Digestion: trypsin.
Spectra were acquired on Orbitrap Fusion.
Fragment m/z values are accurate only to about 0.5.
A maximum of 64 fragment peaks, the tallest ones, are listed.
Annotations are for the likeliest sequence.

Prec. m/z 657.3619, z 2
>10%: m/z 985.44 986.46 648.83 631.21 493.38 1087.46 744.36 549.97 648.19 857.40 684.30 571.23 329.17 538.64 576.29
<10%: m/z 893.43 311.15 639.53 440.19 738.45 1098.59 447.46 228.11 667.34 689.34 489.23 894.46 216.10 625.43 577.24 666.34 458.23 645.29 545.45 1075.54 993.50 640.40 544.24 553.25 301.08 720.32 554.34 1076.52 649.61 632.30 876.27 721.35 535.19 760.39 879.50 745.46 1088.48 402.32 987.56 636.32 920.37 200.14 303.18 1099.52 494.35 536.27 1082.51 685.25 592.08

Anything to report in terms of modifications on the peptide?
Modifications to report: none.

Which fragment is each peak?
{"216.10": "b2", "301.08": "a3", "303.18": "y3", "311.15": "b3-H2O", "329.17": "b3", "402.32": "y4", "489.23": "y5", "493.38": "y10++", "549.97": "y11++", "576.29": "y6", "577.24": "y6 isotope", "625.43": "b6", "648.19": "prec-H2O++", "689.34": "y7", "720.32": "b7-H2O", "738.45": "b7", "760.39": "y8", "985.44": "y10", "986.46": "y10 isotope", "993.50": "b10-H2O", "1082.51": "b11", "1098.59": "y11", "1099.52": "y11 isotope"}

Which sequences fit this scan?
NTLPQALSSVAGR (99%)

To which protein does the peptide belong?
peptidylprolyl isomerase (KP509_28G003400, A0A8T2RAL0), residues 156 to 168.

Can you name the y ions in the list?
y3, y4, y5, y6, y7, y8, y10 and y11.

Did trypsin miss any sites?
Missed sites: 0.

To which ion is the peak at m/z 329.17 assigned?
The peak at m/z 329.17 comes from b3, that is, the first 3 residues (NTL), charge 1+.